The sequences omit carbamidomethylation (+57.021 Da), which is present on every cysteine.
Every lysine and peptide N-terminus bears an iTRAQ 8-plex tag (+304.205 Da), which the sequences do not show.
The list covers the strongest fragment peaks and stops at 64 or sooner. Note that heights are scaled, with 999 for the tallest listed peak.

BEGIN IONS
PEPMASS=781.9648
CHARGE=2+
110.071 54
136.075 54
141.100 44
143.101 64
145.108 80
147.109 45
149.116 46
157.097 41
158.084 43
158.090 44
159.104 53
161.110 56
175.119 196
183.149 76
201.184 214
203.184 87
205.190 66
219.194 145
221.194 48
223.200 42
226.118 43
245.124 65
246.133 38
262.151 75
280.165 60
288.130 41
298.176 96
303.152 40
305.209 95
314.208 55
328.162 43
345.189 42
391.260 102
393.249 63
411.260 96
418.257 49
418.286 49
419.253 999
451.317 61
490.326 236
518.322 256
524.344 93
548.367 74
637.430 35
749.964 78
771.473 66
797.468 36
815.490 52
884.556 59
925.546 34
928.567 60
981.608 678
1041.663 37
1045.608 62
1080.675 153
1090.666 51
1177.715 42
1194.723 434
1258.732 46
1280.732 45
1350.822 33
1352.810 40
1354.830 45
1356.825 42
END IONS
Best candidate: NVPISLLIM[+15.9949]SR, 99%
Modifications: oxidation on M9
Elemental formula: C62[13C]7H123N18[15N]O19S
Error: -1.2 ppm
Explained intensity: 58%
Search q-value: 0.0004
Neutral mass: 1561.915 Da
Explained peaks:
y1-NH3: 158.09
y1: 175.12
y2-NH3: 245.12
y2: 262.15
int PIS-H2O: 280.17
int PIS: 298.18
int ISL: 314.21
y3-CH4SO: 345.19
a1: 391.26
int PISL: 411.26
b1: 419.25
a2: 490.33
b2: 518.32
int PISLL: 524.34
int PISLLI: 637.43
precursor-CH4SO++: 749.96
y7-CH4SO: 771.47
b5: 815.49
y8-CH4SO: 884.56
b6: 928.57
y9-CH4SO: 981.61
b7: 1041.66
y9: 1045.61
y10-CH4SO: 1080.68

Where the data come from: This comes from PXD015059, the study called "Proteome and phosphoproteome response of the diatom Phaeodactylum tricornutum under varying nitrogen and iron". Species sampled: Phaeodactylum tricornutum. Sample details: material: cells. The peptides come from proteins digested with trypsin. Acquired on LTQ Orbitrap Velos.